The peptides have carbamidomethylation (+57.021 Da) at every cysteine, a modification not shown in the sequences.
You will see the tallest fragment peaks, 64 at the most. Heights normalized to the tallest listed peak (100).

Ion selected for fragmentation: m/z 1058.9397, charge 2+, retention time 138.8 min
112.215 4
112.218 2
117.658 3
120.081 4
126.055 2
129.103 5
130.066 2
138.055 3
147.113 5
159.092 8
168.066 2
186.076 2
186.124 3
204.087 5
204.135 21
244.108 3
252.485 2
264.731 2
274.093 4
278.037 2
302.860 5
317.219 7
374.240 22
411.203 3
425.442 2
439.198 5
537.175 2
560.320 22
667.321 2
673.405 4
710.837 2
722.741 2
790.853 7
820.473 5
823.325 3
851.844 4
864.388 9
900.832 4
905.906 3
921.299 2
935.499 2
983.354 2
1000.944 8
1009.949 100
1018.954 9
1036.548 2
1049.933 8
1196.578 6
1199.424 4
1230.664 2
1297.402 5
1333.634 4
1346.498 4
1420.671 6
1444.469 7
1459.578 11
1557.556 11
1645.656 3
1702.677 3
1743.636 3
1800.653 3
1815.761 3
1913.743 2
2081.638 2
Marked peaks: 147.113 -> y1 | 204.135 -> y2 | 317.219 -> y3 | 374.240 -> y4 | 560.320 -> y5 | 673.405 -> y6 | 820.473 -> y7 | 935.499 -> y8 | 1036.548 -> y9 | 1196.578 -> y10 | 1333.634 -> y11 | 667.321 -> y11++ | 1420.671 -> y12 | 710.837 -> y12++ | 790.853 -> y13++ | 864.388 -> y14++ | 537.175 -> b4 | 921.299 -> b7 | 1297.402 -> b10 | 1444.469 -> b11 | 722.741 -> b11++ | 1557.556 -> b12 | 1743.636 -> b13 | 1800.653 -> b14 | 900.832 -> b14++ | 1913.743 -> b15 | 129.103 -> y1-H2O | 186.124 -> y2-H2O | 905.906 -> y15-H3PO4++ | 439.198 -> b4-H3PO4 | 823.325 -> b7-H3PO4 | 983.354 -> b8-H3PO4 | 1199.424 -> b10-H3PO4 | 1346.498 -> b11-H3PO4 | 1459.578 -> b12-H3PO4 | 1645.656 -> b13-H3PO4 | 1702.677 -> b14-H3PO4 | 851.844 -> b14-H3PO4++ | 1815.761 -> b15-H3PO4 | 1009.949 -> p-H3PO4++ | 1049.933 -> p-H2O++ | 244.108 -> int WG | 120.081 -> imm. F | 159.092 -> imm. W
Likeliest peptide: (-17.03)-QPT(+79.97)FCSHCTDFIWGIGK, 0.99
Modifications: cyclisation to pyroglutamate on the N-terminus and phosphorylation on T3; Calculated mass: 2115.8584 Da; Error: +3.1 ppm; Intensity explained: 84%; Backbone bonds with an ion: 14 of 16; Species: Homo sapiens; Neutral mass: 2115.865 Da

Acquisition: The sample was sourced from Homo sapiens. Conditions of this sample: material: brain tissue, entorhinal cortex; clinical group: Alzheimer's disease (Braak stage III-IV); extract: Fe(III)-IMAC phosphopeptide enrichment. The digestion used trypsin. Spectra from Q Exactive HF, fragmentation method HCD.